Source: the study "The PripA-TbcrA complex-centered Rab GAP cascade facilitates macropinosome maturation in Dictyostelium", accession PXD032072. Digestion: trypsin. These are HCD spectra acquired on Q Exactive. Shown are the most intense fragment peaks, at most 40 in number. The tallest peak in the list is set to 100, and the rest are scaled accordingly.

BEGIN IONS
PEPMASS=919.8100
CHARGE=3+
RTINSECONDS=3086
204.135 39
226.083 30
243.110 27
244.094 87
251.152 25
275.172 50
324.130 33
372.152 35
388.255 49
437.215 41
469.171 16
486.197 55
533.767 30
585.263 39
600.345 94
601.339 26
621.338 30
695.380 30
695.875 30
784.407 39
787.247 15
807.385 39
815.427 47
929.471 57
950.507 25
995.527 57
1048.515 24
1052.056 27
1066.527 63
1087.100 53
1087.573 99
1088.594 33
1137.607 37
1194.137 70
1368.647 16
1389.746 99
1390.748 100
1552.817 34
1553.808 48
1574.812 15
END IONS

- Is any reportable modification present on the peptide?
  None to report.

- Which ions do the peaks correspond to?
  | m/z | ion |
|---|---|
| 204.135 | y2 |
| 226.083 | b2-H2O |
| 243.110 | int(QN) |
| 244.094 | b2 |
| 251.152 | int(HL) |
| 275.172 | y3 |
| 324.130 | int(GEH) |
| 372.152 | b3 |
| 388.255 | y4 |
| 437.215 | int(LGEH) |
| 469.171 | b4-NH3 |
| 486.197 | b4 |
| 533.767 | y10²⁺ |
| 585.263 | b5 |
| 695.380 | y13²⁺ |
| 815.427 | y8 |
| 929.471 | y9 |
| 1048.515 | y10-H2O |
| 1066.527 | y10 |
| 1368.647 | b12 |
| 1389.746 | y13 |
| 1390.748 | y13+i |
| 1552.817 | y14 |
| 1553.808 | y14+i |

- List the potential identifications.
  DQQNVALGEHLYPLIHNSQPDLAGK
Chance of being right: 0.99

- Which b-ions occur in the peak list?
  b2, b3, b4, b5 and b12.

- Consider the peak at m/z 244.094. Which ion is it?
  The annotation at m/z 244.094 is b2, which stands for the first 2 residues (DQ), charge 1+.

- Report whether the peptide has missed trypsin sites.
  Zero.

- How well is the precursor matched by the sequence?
  From the calculated m/z, 919.8033, an error of +7.2 ppm follows.